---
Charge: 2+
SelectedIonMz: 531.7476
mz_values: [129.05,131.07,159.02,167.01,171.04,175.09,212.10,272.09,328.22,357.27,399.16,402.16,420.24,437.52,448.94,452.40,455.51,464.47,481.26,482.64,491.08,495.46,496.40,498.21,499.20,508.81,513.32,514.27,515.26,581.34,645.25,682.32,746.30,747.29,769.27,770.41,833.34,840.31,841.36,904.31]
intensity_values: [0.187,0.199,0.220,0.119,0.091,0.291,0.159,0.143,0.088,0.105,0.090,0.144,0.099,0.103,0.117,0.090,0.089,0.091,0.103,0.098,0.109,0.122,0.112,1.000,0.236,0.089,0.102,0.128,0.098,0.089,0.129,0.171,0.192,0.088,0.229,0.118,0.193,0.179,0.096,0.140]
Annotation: y1 175.09, y4 498.21, y5 645.25, y6 746.30, y7 833.34, y8 904.31, b2 159.02, b3-18 212.10, a2 131.07, y4 isotope 499.20, y6 isotope 747.29
Top candidate: ASASTM[Oxidation]PPER
Reliability: 0.99
Mods: oxidation on M6
Molecular formula: C42H71N13O17S
Cleavages seen: 6 of 9
Organism: Rattus norvegicus
Residues whose order the peaks leave open: A1-S2, P7-E9

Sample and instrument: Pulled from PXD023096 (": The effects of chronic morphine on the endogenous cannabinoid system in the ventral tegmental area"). Species of origin: Rattus norvegicus. The instrument in this experiment was Orbitrap Fusion Lumos. Fragment tolerance: 0.5 m/z.